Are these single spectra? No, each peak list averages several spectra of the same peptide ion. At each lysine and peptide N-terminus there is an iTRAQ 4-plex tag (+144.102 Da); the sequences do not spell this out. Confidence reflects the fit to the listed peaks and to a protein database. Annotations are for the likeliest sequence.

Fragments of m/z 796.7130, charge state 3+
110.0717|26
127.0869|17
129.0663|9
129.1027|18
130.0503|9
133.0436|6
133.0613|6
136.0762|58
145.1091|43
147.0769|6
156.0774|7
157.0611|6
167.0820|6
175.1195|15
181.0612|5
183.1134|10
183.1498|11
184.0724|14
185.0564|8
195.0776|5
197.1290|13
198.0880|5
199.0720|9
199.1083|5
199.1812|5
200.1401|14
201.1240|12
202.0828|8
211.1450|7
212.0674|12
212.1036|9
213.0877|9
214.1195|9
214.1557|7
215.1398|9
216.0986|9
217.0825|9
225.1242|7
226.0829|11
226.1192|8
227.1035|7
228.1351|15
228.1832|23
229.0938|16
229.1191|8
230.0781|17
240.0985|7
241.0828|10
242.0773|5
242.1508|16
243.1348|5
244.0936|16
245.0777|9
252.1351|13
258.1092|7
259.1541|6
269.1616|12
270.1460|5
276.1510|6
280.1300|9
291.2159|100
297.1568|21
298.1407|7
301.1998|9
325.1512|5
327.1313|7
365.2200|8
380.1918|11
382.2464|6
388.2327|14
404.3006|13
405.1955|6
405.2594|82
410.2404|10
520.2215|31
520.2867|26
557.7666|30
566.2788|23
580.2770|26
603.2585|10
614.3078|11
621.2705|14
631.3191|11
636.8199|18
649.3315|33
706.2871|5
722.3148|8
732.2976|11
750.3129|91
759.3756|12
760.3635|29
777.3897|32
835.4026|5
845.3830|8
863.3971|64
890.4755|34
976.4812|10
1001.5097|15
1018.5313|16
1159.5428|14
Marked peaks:
tag ion: 145.1091
int(DT-H2O): 199.0720
int(NI-CO): 200.1401
int(DN-CO): 202.0828
int(IQ-CO): 214.1557
int(EL-CO): 215.1398
int(DT): 217.0825
int(EL-H2O): 225.1242
int(NI): 228.1351
int(DN): 230.0781
int(QE-H2O): 240.0985
int(IQ): 242.1508
int(EL): 243.1348
int(ED): 245.0777
y3-NH3^2+: 252.1351
int(QE): 258.1092
b1: 276.1510
y1: 291.2159
y5-H2O^2+: 380.1918
y2-NH3: 388.2327
b2: 405.1955
y2: 405.2594
b3: 520.2215
y3: 520.2867
b4-H2O: 603.2585
b4: 621.2705
y4-H2O: 631.3191
y4: 649.3315
a5: 722.3148
b5-H2O: 732.2976
b5: 750.3129
y5-H2O: 759.3756
y5-NH3: 760.3635
y5: 777.3897
a6: 835.4026
b6-H2O: 845.3830
b6: 863.3971
y6: 890.4755
b7: 976.4812
y7-NH3: 1001.5097
y7: 1018.5313
b9-H3PO4: 1159.5428
Leading candidate: MEDTELLS(+79.97)NIQIQEDNK, confident, 99%
Calculated mass: 2387.1171 Da | Share of listed intensity explained: 57% | Backbone bonds with an ion: 14 of 16

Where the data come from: Origin (species): Plasmodium falciparum. Fragmentation type: HCD.